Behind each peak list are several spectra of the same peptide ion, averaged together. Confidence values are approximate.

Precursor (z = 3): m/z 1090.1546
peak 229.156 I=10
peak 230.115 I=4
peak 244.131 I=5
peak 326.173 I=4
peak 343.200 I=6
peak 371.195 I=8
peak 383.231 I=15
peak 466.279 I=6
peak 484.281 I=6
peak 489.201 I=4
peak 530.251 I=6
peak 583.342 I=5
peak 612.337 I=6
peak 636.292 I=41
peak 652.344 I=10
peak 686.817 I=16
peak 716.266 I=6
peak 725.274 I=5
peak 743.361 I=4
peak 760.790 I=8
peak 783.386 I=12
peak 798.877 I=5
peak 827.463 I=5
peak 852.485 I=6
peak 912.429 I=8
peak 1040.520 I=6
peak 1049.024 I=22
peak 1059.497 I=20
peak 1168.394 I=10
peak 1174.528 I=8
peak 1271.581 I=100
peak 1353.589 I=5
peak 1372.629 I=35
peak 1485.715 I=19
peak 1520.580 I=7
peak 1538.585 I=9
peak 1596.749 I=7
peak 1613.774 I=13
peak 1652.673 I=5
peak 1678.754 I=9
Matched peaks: 466.279 = y3 +YKR | 652.344 = y5 +GE | 783.386 = y6 +M | 912.429 = y7 +E | 1059.497 = y8 +F | 530.251 = y8++ | 1174.528 = y9 +D | 1271.581 = y10 +P | 636.292 = y10++ | 1372.629 = y11 +T | 686.817 = y11++ | 1485.715 = y12 +L | 743.361 = y12++ | 1613.774 = y13 +Q | 1049.024 = y18++ | 1596.749 = y13-NH3 | 798.877 = y13-NH3++ | 1040.520 = y18-NH3++ | 343.200 = internal QLT | 371.195 = internal PTTA | 484.281 = internal PTTAI | 489.201 = internal PDFE | 612.337 = internal PTTAIQ
Call: CIFCGLCEEACPTTAIQLTPDFEMGEYKR, probability 0.90
Mods: none
Elemental formula: C141H218N34O45S5
Monoisotopic mass: 3267.4419 Da
Intensity explained: 76%
Backbone bonds with an ion: 11 of 28
From protein: NADH-quinone oxidoreductase subunit I (nuoI, P0AFD6)

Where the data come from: The sample was sourced from Escherichia coli. For these spectra the fragmentation method was HCD.